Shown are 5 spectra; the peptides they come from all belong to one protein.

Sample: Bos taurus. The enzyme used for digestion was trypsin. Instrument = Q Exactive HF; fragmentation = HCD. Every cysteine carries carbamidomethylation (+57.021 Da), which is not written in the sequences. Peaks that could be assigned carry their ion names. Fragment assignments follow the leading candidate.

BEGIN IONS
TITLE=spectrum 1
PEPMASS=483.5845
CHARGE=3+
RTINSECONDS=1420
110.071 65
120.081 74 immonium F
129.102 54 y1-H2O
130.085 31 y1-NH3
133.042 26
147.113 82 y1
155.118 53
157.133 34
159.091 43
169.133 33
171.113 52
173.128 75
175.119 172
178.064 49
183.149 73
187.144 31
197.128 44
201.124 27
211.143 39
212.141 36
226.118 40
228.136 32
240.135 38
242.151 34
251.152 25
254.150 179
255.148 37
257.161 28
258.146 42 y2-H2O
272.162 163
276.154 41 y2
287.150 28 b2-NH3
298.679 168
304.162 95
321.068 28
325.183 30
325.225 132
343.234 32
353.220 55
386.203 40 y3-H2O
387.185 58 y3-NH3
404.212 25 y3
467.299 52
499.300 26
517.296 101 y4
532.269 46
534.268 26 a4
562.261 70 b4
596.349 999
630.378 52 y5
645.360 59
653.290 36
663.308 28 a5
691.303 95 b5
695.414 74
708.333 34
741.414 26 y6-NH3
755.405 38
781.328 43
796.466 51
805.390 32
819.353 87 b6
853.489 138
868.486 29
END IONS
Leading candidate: FREEEQLLQEK - very high, 99%
Probable second peptide in the scan: LGTVPQVPR, 2+, precursor 483.79. Ions: b2 171.113, y1 175.119, b3 272.162, y4 499.300, y5 596.349, y6 695.414, y7 796.466, y8 853.489

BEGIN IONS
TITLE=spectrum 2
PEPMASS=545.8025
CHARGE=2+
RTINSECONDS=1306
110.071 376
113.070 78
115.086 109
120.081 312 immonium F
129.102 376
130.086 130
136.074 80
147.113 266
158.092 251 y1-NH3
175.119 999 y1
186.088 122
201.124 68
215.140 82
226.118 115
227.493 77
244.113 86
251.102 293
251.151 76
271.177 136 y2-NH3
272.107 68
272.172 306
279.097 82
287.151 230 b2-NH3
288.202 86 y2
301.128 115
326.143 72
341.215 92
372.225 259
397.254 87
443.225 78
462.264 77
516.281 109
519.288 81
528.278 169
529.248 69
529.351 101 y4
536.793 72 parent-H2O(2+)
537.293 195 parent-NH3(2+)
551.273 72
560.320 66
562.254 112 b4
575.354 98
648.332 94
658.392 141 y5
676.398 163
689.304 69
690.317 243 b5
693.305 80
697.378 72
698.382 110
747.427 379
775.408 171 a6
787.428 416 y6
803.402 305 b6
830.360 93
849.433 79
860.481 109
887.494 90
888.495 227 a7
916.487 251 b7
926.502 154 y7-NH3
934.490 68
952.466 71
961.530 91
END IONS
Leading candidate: FREEQLLR - very high, 99%

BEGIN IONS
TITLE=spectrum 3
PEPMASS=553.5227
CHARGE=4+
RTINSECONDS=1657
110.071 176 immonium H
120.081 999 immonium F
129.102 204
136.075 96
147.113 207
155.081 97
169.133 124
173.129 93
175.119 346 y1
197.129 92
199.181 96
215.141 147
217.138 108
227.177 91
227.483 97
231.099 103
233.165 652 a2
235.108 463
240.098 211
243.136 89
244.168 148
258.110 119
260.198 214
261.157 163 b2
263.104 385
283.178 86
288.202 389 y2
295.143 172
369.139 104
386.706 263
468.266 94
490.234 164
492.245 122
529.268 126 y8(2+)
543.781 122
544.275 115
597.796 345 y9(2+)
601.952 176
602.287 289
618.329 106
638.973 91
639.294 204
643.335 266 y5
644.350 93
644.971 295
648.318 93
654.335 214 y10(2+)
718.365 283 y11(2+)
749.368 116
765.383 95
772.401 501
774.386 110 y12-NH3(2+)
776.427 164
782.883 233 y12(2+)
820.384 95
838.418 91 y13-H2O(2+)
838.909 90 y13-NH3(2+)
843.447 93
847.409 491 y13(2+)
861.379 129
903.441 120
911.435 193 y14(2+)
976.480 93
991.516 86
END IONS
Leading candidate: FLEQEEQLHREEPEELR - very high, 99%

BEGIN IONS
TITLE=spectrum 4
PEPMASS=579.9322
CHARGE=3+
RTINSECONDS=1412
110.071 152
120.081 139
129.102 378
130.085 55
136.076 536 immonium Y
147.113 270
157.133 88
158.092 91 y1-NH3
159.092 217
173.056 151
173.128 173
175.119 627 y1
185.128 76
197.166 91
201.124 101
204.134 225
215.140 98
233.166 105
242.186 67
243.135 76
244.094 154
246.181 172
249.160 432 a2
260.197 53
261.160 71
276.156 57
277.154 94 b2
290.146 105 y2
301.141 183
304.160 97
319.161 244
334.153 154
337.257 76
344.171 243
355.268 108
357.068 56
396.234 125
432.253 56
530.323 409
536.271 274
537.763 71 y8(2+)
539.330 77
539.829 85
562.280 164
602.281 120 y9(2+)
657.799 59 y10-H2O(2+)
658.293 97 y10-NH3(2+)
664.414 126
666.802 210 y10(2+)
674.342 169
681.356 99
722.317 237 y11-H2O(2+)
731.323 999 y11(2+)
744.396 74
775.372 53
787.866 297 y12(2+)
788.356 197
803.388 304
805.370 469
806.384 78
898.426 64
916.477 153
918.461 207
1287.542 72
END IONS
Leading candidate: YLEEEELQREEDR - very high, 99%

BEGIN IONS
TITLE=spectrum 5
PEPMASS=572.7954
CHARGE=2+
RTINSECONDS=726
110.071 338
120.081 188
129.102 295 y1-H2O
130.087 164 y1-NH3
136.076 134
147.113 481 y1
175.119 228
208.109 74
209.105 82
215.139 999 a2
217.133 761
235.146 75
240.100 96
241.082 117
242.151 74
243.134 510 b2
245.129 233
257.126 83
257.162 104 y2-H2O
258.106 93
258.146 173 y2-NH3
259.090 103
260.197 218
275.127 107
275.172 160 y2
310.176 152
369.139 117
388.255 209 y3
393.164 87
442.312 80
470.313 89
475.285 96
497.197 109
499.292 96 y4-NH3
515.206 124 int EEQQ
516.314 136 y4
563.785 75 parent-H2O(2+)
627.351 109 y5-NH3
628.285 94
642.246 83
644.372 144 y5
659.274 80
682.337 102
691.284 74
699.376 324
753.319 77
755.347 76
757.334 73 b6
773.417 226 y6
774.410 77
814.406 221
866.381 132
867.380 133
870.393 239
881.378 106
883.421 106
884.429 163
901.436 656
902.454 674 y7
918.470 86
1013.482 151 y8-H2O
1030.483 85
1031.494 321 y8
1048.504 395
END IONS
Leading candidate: LEEEQQLQK - very high, 99%

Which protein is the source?
Trichohyalin (TCHH, A0A3Q1LZM5).

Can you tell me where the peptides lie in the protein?
LEEEQQLQK (235-243), YLEEEELQREEDR (524-536), FREEQLLR (829-836), FREEEQLLQEK (963-973), FLEQEEQLHREEPEELR (1285-1301).

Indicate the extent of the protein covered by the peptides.
The covered part amounts to 58 of 1414 residues (4%).